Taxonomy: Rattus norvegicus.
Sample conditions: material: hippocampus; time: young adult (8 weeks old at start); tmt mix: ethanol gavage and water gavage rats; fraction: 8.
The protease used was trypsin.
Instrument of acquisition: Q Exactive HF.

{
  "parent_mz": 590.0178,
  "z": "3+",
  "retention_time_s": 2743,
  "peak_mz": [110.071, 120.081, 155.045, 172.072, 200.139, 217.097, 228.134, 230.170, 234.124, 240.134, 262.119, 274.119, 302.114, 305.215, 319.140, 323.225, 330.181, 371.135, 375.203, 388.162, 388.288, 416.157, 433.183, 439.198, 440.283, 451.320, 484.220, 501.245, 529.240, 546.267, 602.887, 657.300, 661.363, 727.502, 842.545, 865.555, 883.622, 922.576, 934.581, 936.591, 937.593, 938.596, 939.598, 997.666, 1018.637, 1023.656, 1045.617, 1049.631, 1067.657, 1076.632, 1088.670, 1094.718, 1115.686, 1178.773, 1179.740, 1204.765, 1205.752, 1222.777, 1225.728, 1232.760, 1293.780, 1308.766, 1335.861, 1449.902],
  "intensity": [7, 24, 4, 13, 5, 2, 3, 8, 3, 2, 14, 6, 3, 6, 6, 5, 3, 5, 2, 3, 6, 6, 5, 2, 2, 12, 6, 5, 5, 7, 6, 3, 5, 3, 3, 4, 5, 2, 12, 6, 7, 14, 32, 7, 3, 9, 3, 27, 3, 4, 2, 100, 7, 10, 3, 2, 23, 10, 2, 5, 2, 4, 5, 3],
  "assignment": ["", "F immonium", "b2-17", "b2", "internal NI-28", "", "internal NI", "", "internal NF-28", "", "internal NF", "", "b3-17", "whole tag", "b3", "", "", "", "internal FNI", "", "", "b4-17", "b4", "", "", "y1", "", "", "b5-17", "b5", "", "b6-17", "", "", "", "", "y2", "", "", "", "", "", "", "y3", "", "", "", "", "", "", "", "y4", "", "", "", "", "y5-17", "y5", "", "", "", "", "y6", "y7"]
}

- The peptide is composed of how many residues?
  It has 10 residues.

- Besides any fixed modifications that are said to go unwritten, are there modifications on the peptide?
  Yes, record a TMTpro tag on K9 and a TMTpro tag on K10.

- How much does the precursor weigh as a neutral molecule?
  1767.032 Da, i.e. (m/z − 1.00728) × 3.

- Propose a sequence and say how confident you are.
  {"GNFNIQPNK[TMTpro]K[TMTpro]": 0.99}